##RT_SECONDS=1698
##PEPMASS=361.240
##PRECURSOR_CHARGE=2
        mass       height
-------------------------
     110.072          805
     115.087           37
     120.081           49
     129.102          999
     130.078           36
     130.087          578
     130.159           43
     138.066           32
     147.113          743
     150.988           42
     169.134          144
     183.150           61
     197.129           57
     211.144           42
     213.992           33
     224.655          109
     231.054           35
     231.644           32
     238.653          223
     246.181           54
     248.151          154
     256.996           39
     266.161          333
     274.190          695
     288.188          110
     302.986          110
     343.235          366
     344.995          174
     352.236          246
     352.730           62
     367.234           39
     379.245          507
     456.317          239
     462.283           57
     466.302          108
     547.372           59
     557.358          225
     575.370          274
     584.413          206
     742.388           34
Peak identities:
y1-H2O 129.102
immonium H 110.072
y1 147.113
y1-NH3 130.087
b3 379.245
y3 343.235
b2 266.161
b5 575.370
p-H2O++ 352.236
y4 456.317
b5-H2O 557.358
b4++ 238.653
y5 584.413
b2-H2O 248.151
internal-PV-CO 169.134
b5++ 288.188
p-NH3++ 352.730
internal-IP-CO 183.150
a5 547.372
internal-PV 197.129
y2 246.181
internal-IP 211.144
Potential peptides:
1) HKIPVK, 0.80
2) HKLPVK, 0.20
Mass alone cannot separate the I and L versions.
Neutral mass: 720.465 Da

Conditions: The sample was sourced from Homo sapiens. Enzyme used for proteolysis: trypsin. The fragmentation method was HCD.